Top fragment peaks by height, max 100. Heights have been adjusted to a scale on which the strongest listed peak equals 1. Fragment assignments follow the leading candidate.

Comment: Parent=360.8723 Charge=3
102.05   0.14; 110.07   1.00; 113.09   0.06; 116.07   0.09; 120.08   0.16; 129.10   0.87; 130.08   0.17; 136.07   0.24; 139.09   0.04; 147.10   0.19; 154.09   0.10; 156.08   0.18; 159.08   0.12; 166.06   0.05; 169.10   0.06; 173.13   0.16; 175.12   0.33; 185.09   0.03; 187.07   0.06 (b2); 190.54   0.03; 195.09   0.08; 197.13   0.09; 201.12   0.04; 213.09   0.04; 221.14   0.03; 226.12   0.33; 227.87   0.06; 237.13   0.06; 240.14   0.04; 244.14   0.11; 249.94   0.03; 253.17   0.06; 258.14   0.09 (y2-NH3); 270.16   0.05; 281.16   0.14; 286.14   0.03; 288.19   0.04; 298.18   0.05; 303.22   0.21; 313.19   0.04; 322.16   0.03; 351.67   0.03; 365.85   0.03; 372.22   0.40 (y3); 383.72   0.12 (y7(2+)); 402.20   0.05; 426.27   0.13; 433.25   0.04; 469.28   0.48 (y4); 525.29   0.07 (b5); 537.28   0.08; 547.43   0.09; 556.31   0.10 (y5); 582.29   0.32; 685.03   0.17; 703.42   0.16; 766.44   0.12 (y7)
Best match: ADKPLSPPQK, 0.99
Formula: C48H81N13O15; Monoisotopic mass: 1079.5975 Da; Mass error: -2.3 ppm; Share of listed intensity explained: 18%; Peptide ends: one end was not made by the enzyme; Order not shown by the fragments: A1-D2, P4-L5, P8-K10

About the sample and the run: The peptides result from digestion with trypsin.